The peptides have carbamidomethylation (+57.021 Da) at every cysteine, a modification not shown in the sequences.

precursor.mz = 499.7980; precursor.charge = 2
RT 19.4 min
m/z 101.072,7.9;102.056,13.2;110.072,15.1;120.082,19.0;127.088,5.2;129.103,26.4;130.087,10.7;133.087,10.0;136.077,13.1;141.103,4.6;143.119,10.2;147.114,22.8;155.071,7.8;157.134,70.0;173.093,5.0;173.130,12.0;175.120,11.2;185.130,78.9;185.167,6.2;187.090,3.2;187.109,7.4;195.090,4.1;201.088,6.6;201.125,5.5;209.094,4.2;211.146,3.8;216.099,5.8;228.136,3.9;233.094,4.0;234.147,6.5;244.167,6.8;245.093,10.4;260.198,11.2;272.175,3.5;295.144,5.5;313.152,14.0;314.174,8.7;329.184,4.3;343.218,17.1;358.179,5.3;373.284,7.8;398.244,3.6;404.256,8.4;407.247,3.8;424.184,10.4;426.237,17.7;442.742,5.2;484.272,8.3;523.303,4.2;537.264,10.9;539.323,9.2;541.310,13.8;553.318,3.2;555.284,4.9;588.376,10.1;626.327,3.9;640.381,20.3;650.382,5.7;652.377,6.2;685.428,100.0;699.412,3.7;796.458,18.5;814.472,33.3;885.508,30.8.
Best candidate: LAEPSQLLK, probability 99%
PTMs: none
Formula: C45H79N11O14
Theoretical neutral mass: 997.5808 Da
Intensity explained: 64%
Bond coverage: 7 of 8
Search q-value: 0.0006
Protein's organism: Homo sapiens
Observed mass: 997.581 Da
Residues the ladder does not order: S5-Q6
Fragment annotation: 147.114 -> y1+ | 260.198 -> y2+ | 373.284 -> y3+ | 588.376 -> y5+ | 685.428 -> y6+ | 343.218 -> y6++ | 814.472 -> y7+ | 885.508 -> y8+ | 185.130 -> b2+ | 314.174 -> b3+ | 129.103 -> y1-H2O+ | 130.087 -> y1-NH3+ | 796.458 -> y7-H2O+ | 157.134 -> a2+ | 173.093 -> int AE-CO | 201.088 -> int AE | 216.099 -> int SQ | 295.144 -> int PSQ-H2O | 313.152 -> int PSQ | 329.184 -> int SQL | 426.237 -> int PSQL | 539.323 -> int PSQLL | 101.072 -> Q immonium | 102.056 -> E immonium

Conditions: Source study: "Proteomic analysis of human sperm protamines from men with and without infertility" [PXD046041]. Species of origin: Homo sapiens. Proteolysis was carried out with trypsin. The experiment used Orbitrap Fusion Lumos as its mass spectrometer.